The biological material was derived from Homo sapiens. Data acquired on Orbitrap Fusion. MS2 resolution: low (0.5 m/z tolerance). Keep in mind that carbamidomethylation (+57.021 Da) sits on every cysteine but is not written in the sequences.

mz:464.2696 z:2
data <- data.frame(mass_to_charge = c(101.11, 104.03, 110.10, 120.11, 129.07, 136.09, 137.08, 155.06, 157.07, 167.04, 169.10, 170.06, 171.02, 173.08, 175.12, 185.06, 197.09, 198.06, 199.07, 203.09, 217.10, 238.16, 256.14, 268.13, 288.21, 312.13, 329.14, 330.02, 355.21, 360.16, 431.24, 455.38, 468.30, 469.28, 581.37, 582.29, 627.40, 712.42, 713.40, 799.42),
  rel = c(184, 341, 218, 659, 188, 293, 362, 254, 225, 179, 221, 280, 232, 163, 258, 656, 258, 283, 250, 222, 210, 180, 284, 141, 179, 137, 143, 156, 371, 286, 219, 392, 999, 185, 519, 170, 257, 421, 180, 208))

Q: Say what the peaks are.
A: 101.11 a_1, 104.03 imm(M), 167.04 y_1-18, 185.06 y_1, 198.06 b_2-18, 238.16 y_2-18, 256.14 y_2, 329.14 b_3-18, 330.02 b_3-17, 355.21 y_3, 455.38 parent-18^2, 468.30 y_4, 469.28 y_4 13C, 581.37 y_5, 582.29 y_5 13C, 712.42 y_6, 713.40 y_6 13C, 799.42 y_7

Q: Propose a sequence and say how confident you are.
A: {"QSMILVAR(+10.01)": "99%"}

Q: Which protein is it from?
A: Eukaryotic elongation factor 2 kinase (EEF2K, O00418), residues 611 to 618.

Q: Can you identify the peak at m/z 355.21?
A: The peak at m/z 355.21 is the ion y_3, which here means the last 3 residues (VAR), charge 1+.